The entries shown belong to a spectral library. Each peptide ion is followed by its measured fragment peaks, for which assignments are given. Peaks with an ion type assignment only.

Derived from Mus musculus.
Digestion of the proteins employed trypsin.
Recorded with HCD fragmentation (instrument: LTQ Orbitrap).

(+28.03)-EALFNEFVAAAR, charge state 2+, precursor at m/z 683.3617
    120.08 162 (imm(F))
    130.09 428 (a1)
    158.09 42 (y1-NH3)
    175.12 362 (y1)
    201.12 49 (a2)
    229.12 57 (b2)
    242.15 41 (internal-VAA)
    246.16 51 (y2)
    317.19 51 (y3)
    342.20 55 (b3)
    388.23 106 (y4)
    391.16 113 (internal-FNE)
    487.30 130 (y5)
    634.36 246 (y6)
    763.40 79 (y7)
    877.46 254 (y8)
    1024.52 254 (y9)
    1025.53 287 (y9 isotope)
    1137.60 93 (y10)
    1191.62 68 (b11)
    1208.65 727 (y11)
    1209.64 1000 (y11 isotope)
Match probability: 90%

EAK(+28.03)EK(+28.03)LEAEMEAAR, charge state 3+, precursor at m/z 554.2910
    112.09 49 (imm(R-NH3))
    158.09 175 (y1-NH3)
    173.09 180 (a2)
    175.12 681 (y1)
    201.09 203 (b2)
    229.13 80 (y2-NH3)
    246.15 62 (y2)
    312.69 128 (b5-H2O 2+)
    317.19 302 (y3)
    321.70 302 (b5 2+)
    332.13 55 (internal-AEM)
    357.21 62 (b3)
    378.24 232 (b6 2+)
    428.22 43 (y4-H2O)
    433.75 255 (b7-H2O 2+)
    442.76 592 (b7 2+)
    446.24 238 (y4)
    458.26 44 (a4)
    469.27 79 (b8-H2O 2+)
    478.28 339 (b8 2+)
    486.26 78 (b4)
    487.60 89 (y12 3+)
    511.28 968 (y13 3+)
    533.79 204 (b9-H2O 2+)
    542.80 671 (b9 2+)
    548.29 1000 (precursor-H2O 3+)
    577.28 456 (y5)
    588.31 135 (y10 2+)
    599.32 99 (b10-H2O 2+)
    608.32 388 (b10 2+)
    642.38 56 (b5)
    652.83 125 (y11 2+)
    663.83 162 (b11-H2O 2+)
    672.84 208 (b11 2+)
    688.31 85 (y6-H2O)
    699.36 91 (b12-H2O 2+)
    706.32 282 (y6)
    708.36 203 (b12 2+)
    730.89 114 (y12 2+)
    743.87 43 (b13 2+)
    755.47 58 (b6)
    777.35 431 (y7)
    884.50 71 (b7)
    906.40 185 (y8)
    955.55 58 (b8)
    1019.49 98 (y9)
    1084.58 98 (b9)
Match probability: 90%

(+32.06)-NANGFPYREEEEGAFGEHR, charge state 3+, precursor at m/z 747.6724
    110.07 179 (imm(H))
    119.11 57 (a1)
    120.08 573 (imm(F))
    136.08 55 (imm(Y))
    157.11 61 (y1-H2O)
    158.09 71 (y1-NH3)
    175.12 709 (y1)
    233.13 121 (internal-PY-CO)
    261.12 53 (internal-PY)
    294.17 63 (y2-H2O)
    295.15 104 (y2-NH3)
    312.18 852 (y2)
    323.16 63 (y5 2+)
    441.22 58 (y3)
    481.22 50 (y4-NH3)
    498.24 331 (y4)
    546.26 40 (internal-PYRE)
    628.29 45 (y5-NH3)
    645.31 321 (y5)
    716.35 142 (y6)
    723.33 44 (y12 2+)
    723.83 58 (y12 2+ isotope)
    773.37 453 (y7)
    804.35 134 (internal-PYREEE)
    805.35 136 (internal-PYREEE isotope)
    844.38 83 (y14-H2O 2+)
    844.88 200 (y14-NH3 2+)
    853.38 637 (y14 2+)
    884.40 75 (y8-H2O)
    902.41 251 (y8)
    926.92 80 (y15 2+)
    946.92 77 (y16-NH3 2+)
    955.43 731 (y16 2+)
    955.93 1000 (y16 2+ isotope)
    1013.44 328 (y9-H2O)
    1031.46 215 (y9)
    1039.46 58 (y18-NH3 2+)
    1039.95 81 (y18-NH3 2+ isotope)
    1160.50 150 (y10)
    1271.53 43 (y11-H2O)
    1272.51 61 (y11-NH3)
    1289.53 197 (y11)
Match probability: 90%

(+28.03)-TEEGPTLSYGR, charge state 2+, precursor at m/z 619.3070
    136.08 15 (imm(Y))
    158.09 28 (y1-NH3)
    175.12 103 (y1)
    199.11 11 (internal-PT)
    231.13 119 (a2)
    238.12 17 (internal-GPT-H2O)
    241.12 13 (b2-H2O)
    256.13 21 (internal-GPT)
    259.13 87 (b2)
    378.18 12 (y3-NH3)
    388.17 28 (b3)
    395.21 24 (y3)
    445.19 11 (b4)
    465.21 17 (y4-NH3)
    482.24 64 (y4)
    595.32 46 (y5)
    610.30 73 (precursor-H2O 2+)
    625.29 11 (b6-H2O)
    696.37 27 (y6)
    776.40 11 (y7-NH3)
    793.42 101 (y7)
    832.43 56 (y8-H2O)
    850.44 281 (y8)
    961.47 59 (y9-H2O)
    979.48 310 (y9)
    1090.52 133 (y10-H2O)
    1108.53 1000 (y10)
Match probability: 90%